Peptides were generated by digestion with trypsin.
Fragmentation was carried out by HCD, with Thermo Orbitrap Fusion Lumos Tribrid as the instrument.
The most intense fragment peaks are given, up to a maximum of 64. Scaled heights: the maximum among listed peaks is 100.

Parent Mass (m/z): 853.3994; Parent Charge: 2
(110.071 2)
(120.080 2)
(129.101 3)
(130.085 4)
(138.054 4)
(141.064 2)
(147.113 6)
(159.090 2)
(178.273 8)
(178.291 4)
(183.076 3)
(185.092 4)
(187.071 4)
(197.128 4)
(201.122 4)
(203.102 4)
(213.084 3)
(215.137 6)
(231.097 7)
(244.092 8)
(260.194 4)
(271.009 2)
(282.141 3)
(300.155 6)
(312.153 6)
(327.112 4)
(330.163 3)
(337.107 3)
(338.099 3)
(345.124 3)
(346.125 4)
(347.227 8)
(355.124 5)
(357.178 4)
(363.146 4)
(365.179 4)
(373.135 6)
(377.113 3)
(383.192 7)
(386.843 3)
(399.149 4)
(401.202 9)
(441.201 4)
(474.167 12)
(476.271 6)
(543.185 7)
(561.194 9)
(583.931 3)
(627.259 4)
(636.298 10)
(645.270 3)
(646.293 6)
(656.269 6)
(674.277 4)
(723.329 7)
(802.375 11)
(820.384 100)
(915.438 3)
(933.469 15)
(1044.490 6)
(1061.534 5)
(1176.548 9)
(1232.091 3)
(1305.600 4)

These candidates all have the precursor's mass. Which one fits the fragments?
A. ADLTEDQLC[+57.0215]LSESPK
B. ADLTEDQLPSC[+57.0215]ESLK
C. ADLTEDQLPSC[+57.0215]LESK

Result: B, ADLTEDQLPSC[+57.0215]ESLK.

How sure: near certain
What each peak is: y1-H2O+ = 129.101, y1-NH3+ = 130.085, y1+ = 147.113, internal PS = 185.092, b2+ = 187.071, internal LT-H2O = 197.128, internal SL = 201.122, internal TE-CO = 203.102, internal TE-H2O = 213.084, internal LT = 215.137, internal TE = 231.097, internal DQ = 244.092, y2+ = 260.194, b3-H2O+ = 282.141, b3+ = 300.155, internal DLT-H2O = 312.153, internal PSC[+57.0215]-H2O = 327.112, internal DLT = 330.163, internal PSC[+57.0215] = 345.124, internal TED = 346.125, y3+ = 347.227, internal EDQ-H2O = 355.124, internal DQL = 357.178, internal EDQ = 373.135, internal SC[+57.0215]E = 377.113, b4-H2O+ = 383.192, b4+ = 401.202, internal PSC[+57.0215]E = 474.167, y4+ = 476.271, internal PSC[+57.0215]ES = 561.194, b6-H2O+ = 627.259, y5+ = 636.298, b6+ = 645.270, internal PSC[+57.0215]ESL = 674.277, y6+ = 723.329, y7-H2O+ = 802.375, y7+ = 820.384, y8+ = 933.469, y9-NH3+ = 1044.490, y9+ = 1061.534, y10+ = 1176.548, y11+ = 1305.600